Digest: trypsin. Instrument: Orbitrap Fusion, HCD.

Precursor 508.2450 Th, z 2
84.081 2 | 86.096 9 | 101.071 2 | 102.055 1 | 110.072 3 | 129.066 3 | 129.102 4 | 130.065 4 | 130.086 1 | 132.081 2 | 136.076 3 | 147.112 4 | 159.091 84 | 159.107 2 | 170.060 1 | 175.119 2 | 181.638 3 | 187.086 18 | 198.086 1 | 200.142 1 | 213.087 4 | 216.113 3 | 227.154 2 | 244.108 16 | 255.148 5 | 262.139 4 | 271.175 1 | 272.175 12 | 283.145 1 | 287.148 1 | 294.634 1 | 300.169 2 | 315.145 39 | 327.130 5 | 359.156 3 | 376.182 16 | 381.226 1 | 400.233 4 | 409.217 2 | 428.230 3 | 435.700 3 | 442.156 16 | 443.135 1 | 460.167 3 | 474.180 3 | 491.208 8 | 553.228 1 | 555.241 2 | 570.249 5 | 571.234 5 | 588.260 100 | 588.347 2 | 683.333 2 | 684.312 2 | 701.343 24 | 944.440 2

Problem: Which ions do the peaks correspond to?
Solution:
mz,ion
147.112,y1 +K
262.139,y2 +D
376.182,y3 +N
491.208,y4 +D
588.260,y5 +P
294.634,y5^2
701.343,y6 +L
944.440,y8 +GW
129.066,b2 +AG
315.145,b3 +W
428.230,b4 +L
129.102,y1-18
130.086,y1-17
359.156,y3-17
474.180,y4-17
570.249,y5-18
571.234,y5-17
683.333,y6-18
684.312,y6-17
435.700,y7-17^2
101.071,a2
287.148,a3
400.233,a4
213.087,internal PD
216.113,internal GW-28
244.108,internal GW
272.175,internal WL-28
300.169,internal WL
327.130,internal PDN
442.156,internal PDND
84.081,imm(K-17)
86.096,imm(L/I)
159.091,imm(W)

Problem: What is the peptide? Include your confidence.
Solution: AGWLPDNDK (confidence 0.99)

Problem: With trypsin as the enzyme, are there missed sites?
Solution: The peptide contains none.

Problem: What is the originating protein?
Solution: Arginine--tRNA ligase, chloroplastic/mitochondrial (EMB1027, O23247), residues 416 to 424 (shared; other genes: 3).

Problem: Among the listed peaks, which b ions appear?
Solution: b2, b3 and b4.